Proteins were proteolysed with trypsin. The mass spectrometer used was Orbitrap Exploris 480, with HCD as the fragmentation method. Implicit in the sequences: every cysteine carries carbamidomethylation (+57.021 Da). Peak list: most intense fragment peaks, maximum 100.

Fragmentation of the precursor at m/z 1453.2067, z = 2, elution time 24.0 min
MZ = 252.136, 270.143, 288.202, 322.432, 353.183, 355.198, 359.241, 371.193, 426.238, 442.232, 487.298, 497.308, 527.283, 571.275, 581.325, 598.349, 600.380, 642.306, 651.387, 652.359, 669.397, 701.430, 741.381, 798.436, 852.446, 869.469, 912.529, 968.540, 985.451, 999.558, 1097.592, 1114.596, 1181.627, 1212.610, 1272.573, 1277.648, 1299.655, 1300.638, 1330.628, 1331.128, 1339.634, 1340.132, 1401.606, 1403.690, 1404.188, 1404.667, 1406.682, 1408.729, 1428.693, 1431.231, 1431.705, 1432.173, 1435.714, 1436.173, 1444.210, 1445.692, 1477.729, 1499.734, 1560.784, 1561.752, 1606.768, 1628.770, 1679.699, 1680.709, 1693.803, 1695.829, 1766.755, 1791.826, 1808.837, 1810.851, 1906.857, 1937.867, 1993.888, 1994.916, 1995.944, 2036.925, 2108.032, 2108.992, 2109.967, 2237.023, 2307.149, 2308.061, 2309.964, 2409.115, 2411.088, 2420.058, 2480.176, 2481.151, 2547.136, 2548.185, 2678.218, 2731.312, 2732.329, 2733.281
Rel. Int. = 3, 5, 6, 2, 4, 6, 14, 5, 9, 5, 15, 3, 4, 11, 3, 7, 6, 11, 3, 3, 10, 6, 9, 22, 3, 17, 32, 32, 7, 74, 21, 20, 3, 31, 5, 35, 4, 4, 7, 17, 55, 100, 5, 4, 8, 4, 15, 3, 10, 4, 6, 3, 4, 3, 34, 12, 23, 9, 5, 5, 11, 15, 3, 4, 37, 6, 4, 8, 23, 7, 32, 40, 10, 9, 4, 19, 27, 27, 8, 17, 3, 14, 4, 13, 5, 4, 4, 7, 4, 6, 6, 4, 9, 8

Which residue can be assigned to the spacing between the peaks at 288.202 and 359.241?
Gap 71.039: alanine (A), residue mass 71.037.

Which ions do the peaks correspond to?
mz,ion
252.136,internal PTA-H2O
270.143,internal PTA
288.202,y2
359.241,y3
371.193,internal PTAT
426.238,internal PNTL
442.232,internal PTATA
487.298,y4
497.308,b5
571.275,internal PTATAE
581.325,b6-NH3
598.349,b6
600.380,y5
651.387,b7-H2O
652.359,b7-NH3
669.397,b7
701.430,y6
798.436,b8
852.446,b9-NH3
869.469,b9
912.529,y8
968.540,b10
999.558,y9
1097.592,b11
1114.596,y10
1212.610,b12
1277.648,y11
1299.655,b13
1330.628,y25-H2O++
1331.128,y25-NH3++
1339.634,y25++
1340.132,y25++ M+1
1403.690,y26++
1404.188,y26++ M+1
1406.682,y12
1428.693,b14
1444.210,prec-H2O++
1477.729,y13
1499.734,b15
1606.768,y14
1628.770,b16
1693.803,y15
1791.826,b17
1808.837,y16
1906.857,b18
1937.867,y17
1993.888,b19
2036.925,y18
2237.023,y20
2308.061,y21
2409.115,y22
2480.176,y23
2547.136,b24
2678.218,y25
2731.312,b26
2732.329,b26 M+1

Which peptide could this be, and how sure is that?
#1 VKPTATAEAVEDSEAEYDSPNTLQAIR (prob. 99%)

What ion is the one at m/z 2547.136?
The peak at m/z 2547.136 is the ion b24, which here means the first 24 residues (VKPTATAEAVEDSEAEYDSPNTLQ), charge 1+.

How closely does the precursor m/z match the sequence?
m/z (calc) = 1453.2067; error = 0.0 ppm.